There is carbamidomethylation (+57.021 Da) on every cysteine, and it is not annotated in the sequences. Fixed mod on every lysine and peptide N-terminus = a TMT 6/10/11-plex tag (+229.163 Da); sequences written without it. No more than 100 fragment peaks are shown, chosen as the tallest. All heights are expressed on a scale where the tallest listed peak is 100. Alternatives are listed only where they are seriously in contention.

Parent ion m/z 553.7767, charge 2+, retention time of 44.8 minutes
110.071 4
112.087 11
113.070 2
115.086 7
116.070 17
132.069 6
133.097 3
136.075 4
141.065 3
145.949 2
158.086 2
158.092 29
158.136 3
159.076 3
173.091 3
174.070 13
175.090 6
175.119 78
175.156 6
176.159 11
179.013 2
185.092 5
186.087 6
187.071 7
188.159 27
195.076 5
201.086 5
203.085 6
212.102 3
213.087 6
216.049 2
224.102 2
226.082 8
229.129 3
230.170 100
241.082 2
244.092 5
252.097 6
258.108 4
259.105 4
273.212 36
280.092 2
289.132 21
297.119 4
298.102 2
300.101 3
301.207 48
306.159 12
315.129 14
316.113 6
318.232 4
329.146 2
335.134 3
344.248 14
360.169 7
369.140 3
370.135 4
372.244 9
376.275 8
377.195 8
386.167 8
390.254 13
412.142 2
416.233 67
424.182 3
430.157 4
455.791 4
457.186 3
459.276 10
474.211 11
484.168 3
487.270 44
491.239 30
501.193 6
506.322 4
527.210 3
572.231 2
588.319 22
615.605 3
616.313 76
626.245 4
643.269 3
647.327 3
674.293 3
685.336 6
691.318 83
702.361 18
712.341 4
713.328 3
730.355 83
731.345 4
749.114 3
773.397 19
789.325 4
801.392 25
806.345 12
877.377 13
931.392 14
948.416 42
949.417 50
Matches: {"ADAENAMR": 0.99}
Modifications: only the fixed ones
Error: -0.0 ppm
Bonds covered: 7 of 7
Order taken from the database: none
Assigned peaks: 112.087 [imm(R-NH3)], 158.092 [y1-NH3], 159.076 [internal DA-CO], 173.091 [internal AE-CO], 175.090 [internal AM-CO], 175.119 [y1], 186.087 [internal NA], 187.071 [internal DA], 201.086 [internal AE], 203.085 [internal AM], 226.082 [internal EN-H2O], 230.170 [intact tag], 244.092 [internal EN], 273.212 [a1], 289.132 [y2-NH3], 297.119 [internal AEN-H2O], 298.102 [internal DAE-H2O], 301.207 [b1], 306.159 [y2], 315.129 [internal AEN], 316.113 [internal DAE], 360.169 [y3-NH3], 377.195 [y3], 386.167 [internal AENA], 416.233 [b2], 430.157 [internal DAEN], 459.276 [a3], 474.211 [y4-NH3], 487.270 [b3], 491.239 [y4], 588.319 [a4], 616.313 [b4], 674.293 [y6-NH3], 691.318 [y6], 702.361 [a5], 712.341 [b5-H2O], 713.328 [b5-NH3], 730.355 [b5], 773.397 [a6], 789.325 [y7-NH3], 801.392 [b6], 806.345 [y7]

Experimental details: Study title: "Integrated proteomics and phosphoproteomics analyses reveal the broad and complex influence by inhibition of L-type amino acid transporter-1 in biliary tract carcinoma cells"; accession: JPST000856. Sample origin: Homo sapiens. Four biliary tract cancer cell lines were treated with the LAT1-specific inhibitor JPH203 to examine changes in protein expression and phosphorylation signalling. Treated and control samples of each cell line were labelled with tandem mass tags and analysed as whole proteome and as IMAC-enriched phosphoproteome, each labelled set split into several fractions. Sample conditions: strain: KKU-100; material: biliary tract cancer cells; extract: whole proteome. The digest was prepared with trypsin. Instrument for these spectra: Q Exactive.